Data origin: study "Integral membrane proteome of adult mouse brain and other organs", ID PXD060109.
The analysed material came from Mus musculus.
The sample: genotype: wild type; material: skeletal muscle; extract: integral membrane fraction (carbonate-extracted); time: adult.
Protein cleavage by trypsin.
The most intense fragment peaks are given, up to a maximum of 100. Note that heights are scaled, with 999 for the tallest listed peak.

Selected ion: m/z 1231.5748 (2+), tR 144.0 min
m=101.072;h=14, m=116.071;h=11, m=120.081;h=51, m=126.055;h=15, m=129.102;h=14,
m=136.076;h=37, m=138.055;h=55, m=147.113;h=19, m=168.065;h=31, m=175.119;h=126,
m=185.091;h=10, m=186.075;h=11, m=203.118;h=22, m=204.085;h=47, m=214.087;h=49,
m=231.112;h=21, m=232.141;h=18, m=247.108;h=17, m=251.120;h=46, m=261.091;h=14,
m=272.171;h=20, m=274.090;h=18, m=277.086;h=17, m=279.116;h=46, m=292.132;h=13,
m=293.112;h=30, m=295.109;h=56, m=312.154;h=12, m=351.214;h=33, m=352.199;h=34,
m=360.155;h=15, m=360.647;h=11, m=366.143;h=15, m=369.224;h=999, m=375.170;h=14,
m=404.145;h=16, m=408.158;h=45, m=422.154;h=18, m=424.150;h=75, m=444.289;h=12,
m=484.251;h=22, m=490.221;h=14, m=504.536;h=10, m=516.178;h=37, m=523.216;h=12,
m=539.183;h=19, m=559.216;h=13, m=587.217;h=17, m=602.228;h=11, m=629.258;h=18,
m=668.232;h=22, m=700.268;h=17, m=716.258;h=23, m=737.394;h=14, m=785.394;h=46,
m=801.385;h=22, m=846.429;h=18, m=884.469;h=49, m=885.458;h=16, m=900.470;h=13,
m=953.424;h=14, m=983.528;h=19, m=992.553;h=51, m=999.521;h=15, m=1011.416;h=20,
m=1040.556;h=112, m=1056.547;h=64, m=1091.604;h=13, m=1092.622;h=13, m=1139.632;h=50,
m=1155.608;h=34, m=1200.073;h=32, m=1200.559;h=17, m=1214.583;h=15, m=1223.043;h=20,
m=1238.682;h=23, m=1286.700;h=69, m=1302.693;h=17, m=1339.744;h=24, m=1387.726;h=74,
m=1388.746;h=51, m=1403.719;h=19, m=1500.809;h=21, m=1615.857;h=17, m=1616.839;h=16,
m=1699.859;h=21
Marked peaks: 175.119 is y1+ +R, 272.171 is y2+ +P, 369.224 is y3+ +P, 484.251 is y4+ +D, 785.394 is y7+ +GML, 884.469 is y8+ +V, 983.528 is y9+ +V, 1040.556 is y10+ +G, 1139.632 is y11+ +V, 1286.700 is y12+ +F, 1387.726 is y13+ +T, 1500.809 is y14+ +L, 1615.857 is y15+ +D, 295.109 is b2+ +FM[Oxidation], 424.150 is b3+ +E, 587.217 is b4+ +Y, 716.258 is b5+ +E, 351.214 is y3-H2O+, 352.199 is y3-NH3+, 231.112 is b2-CH4SO+, 360.155 is b3-CH4SO+, 523.216 is b4-CH4SO+, 1011.416 is b8-CH4SO+, 1223.043 is parent-NH3++, 261.091 is internal EM, 277.086 is internal M[Oxidation]E, 293.112 is internal EY, 404.145 is internal EYE-H2O, 422.154 is internal EYE, 539.183 is internal YEMD, 120.081 is imm F, 136.076 is imm Y
Match: FM[Oxidation]EYEMDLTFVGVVGMLDPPR
Confidence: 0.75
Could also be: FMEYEM[Oxidation]DLTFVGVVGMLDPPR (0.25)
Same sequence; the site is what is uncertain.
Organism: Mus musculus